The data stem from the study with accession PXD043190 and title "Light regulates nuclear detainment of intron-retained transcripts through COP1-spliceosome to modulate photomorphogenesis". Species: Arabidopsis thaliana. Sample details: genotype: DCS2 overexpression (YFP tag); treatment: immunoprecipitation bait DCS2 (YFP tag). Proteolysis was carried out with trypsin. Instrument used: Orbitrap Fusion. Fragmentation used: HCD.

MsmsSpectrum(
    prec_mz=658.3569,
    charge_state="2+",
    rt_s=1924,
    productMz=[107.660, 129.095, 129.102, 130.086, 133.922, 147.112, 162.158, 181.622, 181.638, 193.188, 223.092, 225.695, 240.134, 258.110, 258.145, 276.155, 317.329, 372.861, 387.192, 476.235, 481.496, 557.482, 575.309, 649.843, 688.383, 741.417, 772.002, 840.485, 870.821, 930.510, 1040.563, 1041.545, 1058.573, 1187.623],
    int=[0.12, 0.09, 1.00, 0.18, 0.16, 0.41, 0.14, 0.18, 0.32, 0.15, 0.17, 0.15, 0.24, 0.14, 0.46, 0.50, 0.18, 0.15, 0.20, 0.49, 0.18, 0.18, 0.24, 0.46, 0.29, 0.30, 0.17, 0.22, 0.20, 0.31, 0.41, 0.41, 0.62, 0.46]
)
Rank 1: KEQELLVAEEK
Assignment confidence: 99%
Not ruled out: n/a
Modified residues: none; Elemental formula: C57H98N14O21; Monoisotopic mass: 1314.7031 Da; Share of listed intensity explained: 74%; Bond coverage: 8 of 10; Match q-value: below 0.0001; Precursor neutral mass: 1314.699 Da
What each peak is: 129.102 [y1-H2O], 130.086 [y1-NH3], 147.112 [y1], 240.134 [b2-H2O], 258.110 [int. EQ], 258.145 [b2], 276.155 [y2], 387.192 [y3-H2O], 476.235 [y4], 575.309 [y5], 649.843 [p-NH3²⁺], 688.383 [y6], 741.417 [b6], 840.485 [b7], 930.510 [y8], 1040.563 [b9], 1041.545 [y9-NH3], 1058.573 [y9], 1187.623 [y10]